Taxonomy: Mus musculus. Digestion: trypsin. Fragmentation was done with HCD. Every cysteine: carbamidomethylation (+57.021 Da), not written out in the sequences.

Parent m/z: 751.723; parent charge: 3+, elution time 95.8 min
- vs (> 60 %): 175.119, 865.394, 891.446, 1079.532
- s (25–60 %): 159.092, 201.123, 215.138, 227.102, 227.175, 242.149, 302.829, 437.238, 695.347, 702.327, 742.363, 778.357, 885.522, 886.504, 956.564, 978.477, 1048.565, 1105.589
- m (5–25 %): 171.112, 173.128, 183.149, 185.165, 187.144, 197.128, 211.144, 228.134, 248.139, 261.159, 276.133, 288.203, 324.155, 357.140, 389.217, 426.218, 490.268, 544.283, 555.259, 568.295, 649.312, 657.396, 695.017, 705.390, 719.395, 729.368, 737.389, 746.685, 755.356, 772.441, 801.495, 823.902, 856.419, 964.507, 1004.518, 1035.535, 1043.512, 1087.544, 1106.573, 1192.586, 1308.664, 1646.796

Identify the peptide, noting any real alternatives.
#1 GLPPEIPDELITLYFENHR [99%]

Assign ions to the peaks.
y6 865.39; y8 1079.53; y1 175.12; y5 702.33; y7 978.48; y17^3+i 695.35; int. LPPE 437.24; y4 555.26; y17^3 695.02; y13^2 823.90; y3 426.22; y13 1646.80; b2 171.11; int. PPE 324.16; int. PDELI 568.30; int. PPEIPD 649.31